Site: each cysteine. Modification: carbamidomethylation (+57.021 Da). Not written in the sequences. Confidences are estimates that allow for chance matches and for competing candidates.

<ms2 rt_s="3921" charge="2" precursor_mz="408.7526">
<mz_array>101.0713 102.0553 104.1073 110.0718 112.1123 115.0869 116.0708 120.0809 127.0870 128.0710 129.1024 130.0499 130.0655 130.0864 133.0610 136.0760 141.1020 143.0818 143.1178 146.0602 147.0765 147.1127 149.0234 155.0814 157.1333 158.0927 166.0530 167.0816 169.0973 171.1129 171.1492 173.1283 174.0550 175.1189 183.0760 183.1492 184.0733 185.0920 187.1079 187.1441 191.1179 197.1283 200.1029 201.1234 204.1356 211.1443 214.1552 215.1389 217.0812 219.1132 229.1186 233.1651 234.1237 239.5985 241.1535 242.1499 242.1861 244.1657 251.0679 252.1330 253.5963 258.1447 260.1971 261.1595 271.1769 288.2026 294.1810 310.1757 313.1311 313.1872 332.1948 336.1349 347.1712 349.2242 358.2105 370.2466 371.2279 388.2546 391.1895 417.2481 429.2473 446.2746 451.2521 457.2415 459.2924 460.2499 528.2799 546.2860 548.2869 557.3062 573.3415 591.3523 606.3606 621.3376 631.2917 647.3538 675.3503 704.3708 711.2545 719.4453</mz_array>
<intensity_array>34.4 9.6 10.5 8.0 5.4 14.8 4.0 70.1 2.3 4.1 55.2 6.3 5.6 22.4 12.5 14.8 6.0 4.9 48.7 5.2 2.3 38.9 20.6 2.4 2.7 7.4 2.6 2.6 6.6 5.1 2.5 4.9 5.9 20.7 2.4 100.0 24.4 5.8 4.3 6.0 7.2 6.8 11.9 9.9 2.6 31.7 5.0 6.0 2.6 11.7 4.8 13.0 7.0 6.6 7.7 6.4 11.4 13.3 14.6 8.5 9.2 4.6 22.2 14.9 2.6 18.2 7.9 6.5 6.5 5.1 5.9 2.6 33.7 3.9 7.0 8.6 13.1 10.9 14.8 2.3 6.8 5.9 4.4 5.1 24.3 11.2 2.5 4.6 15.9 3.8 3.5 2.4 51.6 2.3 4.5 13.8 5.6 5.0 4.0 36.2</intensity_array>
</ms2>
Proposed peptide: PLFAQLK (confidence 99%)
Modifications: none
Chemical formula: C40H65N9O9
Cleavages seen: 6 of 6
Taxon: Chlorella vulgaris
Fragment annotation: [(101.0713, "immonium Q"), (120.0809, "immonium F"), (129.1024, "y(1)-H2O"), (130.0864, "y(1)-NH3"), (147.1127, "y(1)"), (183.1492, "a(2)"), (211.1443, "b(2)"), (242.1861, "y(2)-H2O"), (260.1971, "y(2)"), (313.1872, "int. AQL"), (332.1948, "int. LFA"), (347.1712, "int. FAQ"), (358.2105, "b(3)"), (370.2466, "y(3)-H2O"), (371.2279, "y(3)-NH3"), (388.2546, "y(3)"), (429.2473, "b(4)"), (459.2924, "y(4)"), (557.3062, "b(5)"), (606.3606, "y(5)"), (719.4453, "y(6)")]

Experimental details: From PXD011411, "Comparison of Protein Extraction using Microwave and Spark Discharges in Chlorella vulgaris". Sample: Chlorella vulgaris. Sample conditions: material: whole cells; treatment: spark discharge; extract: pellet; time: directly processed. Proteolysis was carried out with trypsin. Note that the data were acquired on Q Exactive with HCD fragmentation.